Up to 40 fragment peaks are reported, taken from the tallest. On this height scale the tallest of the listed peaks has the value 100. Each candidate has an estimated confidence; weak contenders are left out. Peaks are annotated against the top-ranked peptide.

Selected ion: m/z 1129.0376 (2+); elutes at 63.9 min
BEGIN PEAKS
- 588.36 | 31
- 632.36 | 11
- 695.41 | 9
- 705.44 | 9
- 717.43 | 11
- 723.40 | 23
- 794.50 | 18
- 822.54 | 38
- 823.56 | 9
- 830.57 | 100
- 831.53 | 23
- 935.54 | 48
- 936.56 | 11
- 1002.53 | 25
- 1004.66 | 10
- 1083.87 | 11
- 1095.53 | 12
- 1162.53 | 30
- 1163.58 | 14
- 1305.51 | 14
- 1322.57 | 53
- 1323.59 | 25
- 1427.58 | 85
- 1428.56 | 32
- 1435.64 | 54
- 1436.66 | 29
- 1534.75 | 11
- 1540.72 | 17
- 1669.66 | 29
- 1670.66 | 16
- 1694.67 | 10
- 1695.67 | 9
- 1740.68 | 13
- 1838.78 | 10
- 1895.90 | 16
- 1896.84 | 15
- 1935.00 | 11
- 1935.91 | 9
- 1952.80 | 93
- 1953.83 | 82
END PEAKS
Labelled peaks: y6 = 588.36, y7 +E = 717.43, y8 +L = 830.57, y10 +GD = 1002.53, y11 +C[+57.0215] = 1162.53, y12 +C[+57.0215] = 1322.57, y13 +L = 1435.64, y14 +V = 1534.75, y15 +C[+57.0215] = 1694.67, y17 +GS = 1838.78, y18 +G = 1895.90, b5 = 723.40, b6 +V = 822.54, b7 +L = 935.54, b8 +C[+57.0215] = 1095.53, b11 +C[+57.0215]GD = 1427.58, b12 +L = 1540.72, b13 +E = 1669.66, b14 +A = 1740.68, y12-NH3 = 1305.51, b5-H2O = 705.44, a5 = 695.41, a6 = 794.50, b6 isotope = 823.56, y8 isotope = 831.53, b7 isotope = 936.56, y11 isotope = 1163.58, y12 isotope = 1323.59, b11 isotope = 1428.56, y13 isotope = 1436.66, b13 isotope = 1670.66, y15 isotope = 1695.67, y18 isotope = 1896.84
Candidates, best first: {"[+304.2054]-GGGSC[+57.0215]VLC[+57.0215]C[+57.0215]GDLEATALGR": 0.99}
Modifications: an iTRAQ 8-plex tag on the N-terminus, carbamidomethylation on C5, carbamidomethylation on C8 and carbamidomethylation on C9; Calculated monoisotopic mass: 2256.0604 Da; Error: +0.1 ppm; Matched intensity: 79%; Backbone bonds with an ion: 12 of 18; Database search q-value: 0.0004; From protein: RING-type E3 ubiquitin transferase (Zfp598, D3ZR64); Order not fixed by the main ion series: G3-S4, G10-D11, T15-R19

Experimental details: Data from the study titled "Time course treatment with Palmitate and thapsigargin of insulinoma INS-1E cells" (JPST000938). This one is from Rattus rattus. Conditions of this sample: material: INS-1E insulinoma cells; strain: INS-1E. Proteins were proteolysed with trypsin. Acquisition details: instrument LTQ Orbitrap Velos, fragmentation CID. Fragment tolerance: 0.5 m/z.